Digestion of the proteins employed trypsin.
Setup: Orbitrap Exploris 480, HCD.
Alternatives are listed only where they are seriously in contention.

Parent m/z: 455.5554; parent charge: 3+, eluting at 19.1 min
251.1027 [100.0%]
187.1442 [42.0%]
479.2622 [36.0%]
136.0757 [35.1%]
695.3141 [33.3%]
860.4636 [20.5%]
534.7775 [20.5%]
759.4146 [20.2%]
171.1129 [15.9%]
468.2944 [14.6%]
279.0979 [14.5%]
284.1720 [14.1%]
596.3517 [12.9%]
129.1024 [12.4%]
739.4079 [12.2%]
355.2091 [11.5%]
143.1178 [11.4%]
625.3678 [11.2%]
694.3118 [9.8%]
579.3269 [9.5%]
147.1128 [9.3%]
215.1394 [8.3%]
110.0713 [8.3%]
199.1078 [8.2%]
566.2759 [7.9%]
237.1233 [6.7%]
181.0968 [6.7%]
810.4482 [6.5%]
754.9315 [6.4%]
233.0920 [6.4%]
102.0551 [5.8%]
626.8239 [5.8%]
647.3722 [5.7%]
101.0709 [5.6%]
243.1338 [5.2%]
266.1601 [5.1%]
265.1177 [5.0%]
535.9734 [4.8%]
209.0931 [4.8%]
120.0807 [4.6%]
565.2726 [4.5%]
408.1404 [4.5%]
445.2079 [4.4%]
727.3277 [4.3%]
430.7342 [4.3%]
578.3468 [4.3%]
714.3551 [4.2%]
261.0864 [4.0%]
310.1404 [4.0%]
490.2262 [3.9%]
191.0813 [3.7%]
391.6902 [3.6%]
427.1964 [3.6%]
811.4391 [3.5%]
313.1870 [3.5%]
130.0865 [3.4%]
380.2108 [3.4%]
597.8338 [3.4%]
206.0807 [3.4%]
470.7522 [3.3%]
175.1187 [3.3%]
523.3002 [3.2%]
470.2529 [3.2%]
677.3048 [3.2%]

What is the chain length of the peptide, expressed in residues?
Peptide length = 11 residues.

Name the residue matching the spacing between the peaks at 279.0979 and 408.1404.
Here the gap is 129.0425, a match for glutamate (E) with its residue mass of 129.0426.

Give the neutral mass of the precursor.
Mass (neutral) 1363.644 Da, computed as (m/z − 1.00728) × 3.

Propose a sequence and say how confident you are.
DYEPTYQLAHK
Estimated confidence: near certain, 99%

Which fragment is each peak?
251.1027 (a2), 479.2622 (y8^2), 136.0757 (imm Y), 860.4636 (y7), 534.7775 (y9-H2O^2), 759.4146 (y6), 171.1129 (PT-CO internal), 468.2944 (y4), 279.0979 (b2), 284.1720 (y2), 596.3517 (y5), 129.1024 (y1-H2O), 355.2091 (y3), 579.3269 (y5-NH3), 147.1128 (y1), 110.0713 (imm H), 199.1078 (PT internal), 237.1233 (TY-CO internal), 181.0968 (PT-H2O internal), 102.0551 (imm E), 101.0709 (imm Q), 266.1601 (y2-H2O), 265.1177 (TY internal), 408.1404 (b3), 430.7342 (y7^2), 261.0864 (b2-H2O), 490.2262 (PTYQ internal), 313.1870 (QLA internal), 130.0865 (y1-NH3), 380.2108 (y6^2), 470.7522 (y8-NH3^2), 470.2529 (y8-H2O^2)

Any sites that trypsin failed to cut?
Missed cleavages: none.

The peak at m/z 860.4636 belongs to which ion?
The signal at m/z 860.4636 is annotated y7: the last 7 residues (TYQLAHK), charge 1+.

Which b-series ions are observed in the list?
b2 and b3.